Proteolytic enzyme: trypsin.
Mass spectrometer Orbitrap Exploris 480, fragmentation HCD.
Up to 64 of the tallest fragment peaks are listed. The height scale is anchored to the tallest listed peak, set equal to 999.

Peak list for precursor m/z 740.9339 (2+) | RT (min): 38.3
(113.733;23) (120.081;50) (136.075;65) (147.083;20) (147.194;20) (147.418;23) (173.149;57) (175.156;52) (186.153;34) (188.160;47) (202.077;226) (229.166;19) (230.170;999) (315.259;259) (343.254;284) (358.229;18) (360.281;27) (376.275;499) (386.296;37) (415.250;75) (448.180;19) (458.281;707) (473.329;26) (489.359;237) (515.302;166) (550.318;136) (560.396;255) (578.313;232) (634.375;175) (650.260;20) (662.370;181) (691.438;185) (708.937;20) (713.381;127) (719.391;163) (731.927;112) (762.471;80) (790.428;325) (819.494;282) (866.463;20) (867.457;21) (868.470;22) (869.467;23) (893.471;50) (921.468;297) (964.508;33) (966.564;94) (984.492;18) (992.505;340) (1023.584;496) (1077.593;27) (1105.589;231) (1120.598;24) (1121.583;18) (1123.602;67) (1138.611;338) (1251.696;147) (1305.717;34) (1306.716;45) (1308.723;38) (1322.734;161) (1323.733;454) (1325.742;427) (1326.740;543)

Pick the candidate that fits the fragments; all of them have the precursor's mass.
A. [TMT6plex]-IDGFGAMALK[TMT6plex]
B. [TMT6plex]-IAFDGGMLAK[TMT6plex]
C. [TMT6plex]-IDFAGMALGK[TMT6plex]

Candidate A: [TMT6plex]-IDGFGAMALK[TMT6plex]. Looking at matched b and y ions, we get 18 for A, 8 for B and 6 for C.

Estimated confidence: 99%
Fragment matches: immonium F (120.081), cleaved tag (230.170), a1 (315.259), b1 (343.254), y1 (376.275), b2 (458.281), y2 (489.359), b3 (515.302), y3 (560.396), a4 (634.375), b4 (662.370), y4 (691.438), b5 (719.391), precursor-H2O^2 (731.927), y5 (762.471), b6 (790.428), y6 (819.494), a7 (893.471), b7 (921.468), a8 (964.508), y7 (966.564), b8 (992.505), y8 (1023.584), a9 (1077.593), b9 (1105.589), y9-H2O (1120.598), y9-NH3 (1121.583), y9 (1138.611)